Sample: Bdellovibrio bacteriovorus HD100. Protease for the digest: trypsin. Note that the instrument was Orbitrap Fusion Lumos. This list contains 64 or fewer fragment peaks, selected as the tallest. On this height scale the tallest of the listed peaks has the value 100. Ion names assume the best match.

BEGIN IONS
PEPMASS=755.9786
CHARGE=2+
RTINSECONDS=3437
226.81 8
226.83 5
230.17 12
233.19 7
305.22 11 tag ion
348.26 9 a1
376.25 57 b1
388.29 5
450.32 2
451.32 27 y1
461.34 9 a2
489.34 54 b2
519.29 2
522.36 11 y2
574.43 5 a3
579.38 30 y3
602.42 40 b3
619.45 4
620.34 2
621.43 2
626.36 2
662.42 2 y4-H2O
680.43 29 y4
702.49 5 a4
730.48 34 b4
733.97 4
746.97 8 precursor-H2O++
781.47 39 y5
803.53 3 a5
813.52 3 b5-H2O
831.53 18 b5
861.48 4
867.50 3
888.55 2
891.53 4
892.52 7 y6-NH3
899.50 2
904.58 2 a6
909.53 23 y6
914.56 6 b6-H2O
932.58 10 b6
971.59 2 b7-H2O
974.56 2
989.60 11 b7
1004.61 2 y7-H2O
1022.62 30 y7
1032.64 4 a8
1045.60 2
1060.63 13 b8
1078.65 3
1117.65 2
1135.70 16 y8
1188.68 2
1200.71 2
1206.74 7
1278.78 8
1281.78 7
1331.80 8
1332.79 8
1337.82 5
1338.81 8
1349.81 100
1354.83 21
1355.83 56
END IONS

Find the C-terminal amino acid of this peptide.
Lysine, symbol K.

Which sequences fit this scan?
{"[TMTpro]-AILQTTGAK[TMTpro]": "99%"}

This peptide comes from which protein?
Protease (Bd2692, Q6MJS6), residues 360 to 368.